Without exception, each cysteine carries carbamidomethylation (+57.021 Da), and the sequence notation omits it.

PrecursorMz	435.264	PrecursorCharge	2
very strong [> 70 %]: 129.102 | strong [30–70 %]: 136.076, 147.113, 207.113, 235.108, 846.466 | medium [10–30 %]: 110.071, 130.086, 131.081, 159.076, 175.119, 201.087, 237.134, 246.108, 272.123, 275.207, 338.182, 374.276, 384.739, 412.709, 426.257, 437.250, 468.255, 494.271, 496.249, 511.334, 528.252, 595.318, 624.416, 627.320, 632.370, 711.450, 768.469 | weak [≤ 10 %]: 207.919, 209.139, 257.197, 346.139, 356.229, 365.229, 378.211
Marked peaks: y(1)-H2O = 129.10; y(1) = 147.11; Imm-H = 110.07; y(7) = 768.47; y(1)-NH3 = 130.09; b(2) = 159.08; y(4) = 511.33; y(6) = 711.45; y(7)++ = 384.74; a(2) = 131.08; y(2) = 275.21; b(5) = 496.25; b(3) = 246.11; y(5) = 624.42; precursor-H2O++ = 426.26; internal-SIH = 338.18; y(3) = 374.28; internal-SIHV = 437.25; a(5) = 468.26; b(6) = 595.32; y(2)-H2O = 257.20; internal-HVK = 365.23; y(6)++ = 356.23
Top candidate: TGSIHVKK (near certain, 99%)
Molecular formula: C38H68N12O11 | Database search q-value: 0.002 | Protein's organism: Homo sapiens | Neutral mass: 868.513 Da | Order not fixed by the main ion series: none

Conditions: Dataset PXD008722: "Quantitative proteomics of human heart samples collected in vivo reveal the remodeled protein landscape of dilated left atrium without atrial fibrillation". Biological source: Homo sapiens. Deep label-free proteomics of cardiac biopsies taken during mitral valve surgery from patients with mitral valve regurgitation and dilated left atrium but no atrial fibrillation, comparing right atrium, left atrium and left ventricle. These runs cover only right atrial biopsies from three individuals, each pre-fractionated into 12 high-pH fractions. Recorded for this sample: material: right atrium biopsy; clinical group: mitral valve regurgitation; fraction: 2. Proteins were cut into peptides with trypsin. Fragmentation: HCD; instrument: Q Exactive.